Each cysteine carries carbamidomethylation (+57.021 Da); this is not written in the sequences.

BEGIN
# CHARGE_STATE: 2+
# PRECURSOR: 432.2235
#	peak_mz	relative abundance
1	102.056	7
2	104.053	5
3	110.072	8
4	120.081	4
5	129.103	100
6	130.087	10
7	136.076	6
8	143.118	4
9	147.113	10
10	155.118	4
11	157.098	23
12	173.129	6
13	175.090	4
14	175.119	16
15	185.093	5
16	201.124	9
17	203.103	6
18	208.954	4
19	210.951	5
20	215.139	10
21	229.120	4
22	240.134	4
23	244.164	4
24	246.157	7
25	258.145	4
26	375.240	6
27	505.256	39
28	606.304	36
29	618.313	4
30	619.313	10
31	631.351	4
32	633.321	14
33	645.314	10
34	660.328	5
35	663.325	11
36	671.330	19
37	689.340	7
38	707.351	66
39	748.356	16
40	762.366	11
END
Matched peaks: 129.103 = a2, 157.098 = b2, 173.129 = internal-VT-CO, 175.119 = y1, 185.093 = internal-TT-H2O, 201.124 = internal-VT, 203.103 = internal-TT, 240.134 = b3-H2O, 246.157 = y2, 258.145 = b3, 505.256 = y4, 606.304 = y5, 707.351 = y6
Best match: GVTTCVAR (98%)
Modifications: only the fixed ones
Formula: C34H62N12O12S
Calculated mass: 862.4331 Da
Error: -0.7 ppm
Explained intensity: 61%
Cleavages seen: 5 of 7
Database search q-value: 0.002

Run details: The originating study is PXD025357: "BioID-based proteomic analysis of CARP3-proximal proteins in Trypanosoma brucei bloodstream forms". Organism(s): Trypanosoma brucei. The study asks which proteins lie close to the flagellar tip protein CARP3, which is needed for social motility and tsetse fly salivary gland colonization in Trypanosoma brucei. BioID streptavidin enrichment; short SDS-PAGE single band, reduction, alkylation, in-gel trypsin digest; nanoLC C18 108 min gradient on Q Exactive, positive mode, top-12 data-dependent HCD. Sample details: material: cells; time: bloodstream form. For digestion, trypsin was used. The data come from Q Exactive. The software merged each recognised isotope cluster into one peak at charge 1.